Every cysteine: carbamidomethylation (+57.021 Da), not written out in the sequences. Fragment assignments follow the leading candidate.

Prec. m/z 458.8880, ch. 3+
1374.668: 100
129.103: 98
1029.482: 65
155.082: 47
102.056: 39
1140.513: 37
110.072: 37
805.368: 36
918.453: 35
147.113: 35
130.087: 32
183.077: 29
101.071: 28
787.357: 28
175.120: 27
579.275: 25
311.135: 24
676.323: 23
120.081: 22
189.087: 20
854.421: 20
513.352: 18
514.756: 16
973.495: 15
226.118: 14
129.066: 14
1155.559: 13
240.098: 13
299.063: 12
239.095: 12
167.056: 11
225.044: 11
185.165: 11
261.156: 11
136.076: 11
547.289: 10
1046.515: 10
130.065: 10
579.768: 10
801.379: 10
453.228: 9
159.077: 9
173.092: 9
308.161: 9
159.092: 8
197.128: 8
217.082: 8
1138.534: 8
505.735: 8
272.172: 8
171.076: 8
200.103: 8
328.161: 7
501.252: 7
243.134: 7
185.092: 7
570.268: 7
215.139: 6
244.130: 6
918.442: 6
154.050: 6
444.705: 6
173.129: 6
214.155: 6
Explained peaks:
mz,ion
147.113,y1
547.289,y4
676.323,y5
805.368,y6
918.453,y7
1046.515,y8
129.103,y1-18
130.087,y1-17
244.130,y2-18
787.357,y6-18
1029.482,y8-17
514.756,y8-18^2
579.275,y9-17^2
183.077,b2-18
311.135,b3-18
102.056,a1
173.092,a2
328.161,int. AQQ
101.071,immonium Q
Sequences that fit:
- EAQQLEEERDK (high)
Modified residues: none | Chemical formula: C55H91N17O24 | Calculated monoisotopic mass: 1373.6423 Da | Precursor mass error: -0.1 ppm | Intensity explained: 46% | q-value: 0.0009 | Source protein: serine--tRNA ligase (Tb11.02.5020, Q384V4) | Position in protein: 121-131 | Taxon: Trypanosoma brucei | Observed mass: 1373.642 Da | Residues whose order the peaks leave open: E1-Q3, E8-D10

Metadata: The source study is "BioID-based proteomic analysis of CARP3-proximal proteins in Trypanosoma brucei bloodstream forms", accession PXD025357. Species of origin: Trypanosoma brucei. Sample conditions: material: cells; time: bloodstream form. The sample was digested using trypsin. The peptides were measured on Q Exactive. These are deconvoluted peaks, so an ion of higher charge, the precursor included, can appear at its 1+ m/z.